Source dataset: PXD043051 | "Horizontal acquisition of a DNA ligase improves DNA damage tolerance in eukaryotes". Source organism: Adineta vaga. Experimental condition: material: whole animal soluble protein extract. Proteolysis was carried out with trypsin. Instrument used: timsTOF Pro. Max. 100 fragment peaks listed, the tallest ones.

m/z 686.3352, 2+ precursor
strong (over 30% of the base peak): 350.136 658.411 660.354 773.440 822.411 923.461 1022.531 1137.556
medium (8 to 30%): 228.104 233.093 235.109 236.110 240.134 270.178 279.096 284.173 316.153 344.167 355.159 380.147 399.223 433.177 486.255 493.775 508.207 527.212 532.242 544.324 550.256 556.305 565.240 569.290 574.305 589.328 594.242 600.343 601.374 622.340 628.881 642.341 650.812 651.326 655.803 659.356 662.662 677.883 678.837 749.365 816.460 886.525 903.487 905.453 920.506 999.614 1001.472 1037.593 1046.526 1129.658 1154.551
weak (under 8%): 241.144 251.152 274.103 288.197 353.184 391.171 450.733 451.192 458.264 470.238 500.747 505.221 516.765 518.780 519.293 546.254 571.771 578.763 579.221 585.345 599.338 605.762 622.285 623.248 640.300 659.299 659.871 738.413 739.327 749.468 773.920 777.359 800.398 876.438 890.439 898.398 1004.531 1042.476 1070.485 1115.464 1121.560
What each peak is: 284.173 -> y2 +HK, 544.324 -> y4 +FI, 659.356 -> y5 +D, 822.411 -> y6 +Y, 923.461 -> y7 +T, 1022.531 -> y8 +V, 1137.556 -> y9 +D, 569.290 -> y9 2+, 650.812 -> y10 2+ +Y, 235.109 -> b2 +AY, 350.136 -> b3 +D, 550.256 -> b5 +VT, 905.453 -> y7-H2O, 1004.531 -> y8-H2O, 532.242 -> b5-H2O, 1070.485 -> b9-H2O, 316.153 -> DVT internal, 380.147 -> TYD internal, 527.212 -> TYDF internal
Assignment: AYDVTYDFIHK - secure
Mods: none | Elemental formula: C65H90N14O19 | Mass error: +3.8 ppm | Bonds covered: 8 of 10